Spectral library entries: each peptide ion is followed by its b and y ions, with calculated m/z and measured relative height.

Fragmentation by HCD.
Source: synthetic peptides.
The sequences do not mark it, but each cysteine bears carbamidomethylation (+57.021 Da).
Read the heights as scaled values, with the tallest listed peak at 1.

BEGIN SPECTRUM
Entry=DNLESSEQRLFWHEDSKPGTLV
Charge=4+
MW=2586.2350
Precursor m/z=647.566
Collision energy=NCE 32
# mz  Int.  Annotation
118.09  0.128  y1
230.08  1.000  b2
231.17  0.082  y2
343.16  0.097  b3
486.29  0.230  y5
541.78  0.259  y10++
562.30  0.019  y14+++
586.78  0.055  b10++
604.98  0.093  y15+++
634.82  0.093  y11++
660.31  0.023  b11++
677.01  0.199  y17+++
706.02  0.915  y18+++
749.03  0.531  y19+++
764.89  0.024  y13++
786.73  0.281  y20+++
816.45  0.124  y8
945.49  0.152  y9
1015.01  0.030  y17++
1058.53  0.060  y18++
1082.55  0.056  y10
END SPECTRUM

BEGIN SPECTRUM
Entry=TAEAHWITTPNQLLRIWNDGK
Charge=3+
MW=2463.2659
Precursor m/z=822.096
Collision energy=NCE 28
# mz  Int.  Annotation
147.11  0.178  y1
173.09  0.199  b2
204.13  1.000  y2
302.13  0.252  b3
319.16  0.192  y3
373.17  0.126  b4
433.20  0.116  y4
510.23  0.688  b5
619.28  0.118  y5
675.83  0.112  b12++
696.31  0.470  b6
727.40  0.359  y12++
777.92  0.160  y13++
809.39  0.316  b7
828.45  0.504  y14++
884.99  0.595  y15++
888.47  0.098  y7
978.03  0.712  y16++
1001.55  0.107  y8
1011.49  0.104  b9
1046.56  0.119  y17++
1131.08  0.151  b19++
1453.79  0.166  y12
END SPECTRUM

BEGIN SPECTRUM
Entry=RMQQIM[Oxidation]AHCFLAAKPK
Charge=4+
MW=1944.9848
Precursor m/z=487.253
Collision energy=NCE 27
# mz  Int.  Annotation
147.11  0.324  y1
222.15  0.030  y4++
244.17  0.428  y2
257.67  0.155  y5++
272.64  0.097  b4++
288.15  0.135  b2
329.18  0.070  b5++
338.17  0.039  b8+++
372.26  0.131  y3
402.70  0.038  b6++
416.21  0.189  b3
443.30  0.349  y4
467.76  0.057  y8++
478.23  0.035  b11+++
506.74  0.067  b8++
514.33  0.995  y5
525.58  0.060  b13+++
536.29  0.150  y9++
544.27  0.619  b4
571.81  0.289  y10++
586.76  0.331  b9++
627.42  0.134  y6
645.33  1.000  y11++
657.35  0.063  b5
660.29  0.937  b10++
701.87  0.193  y12++
716.84  0.216  b11++
752.35  0.050  b12++
END SPECTRUM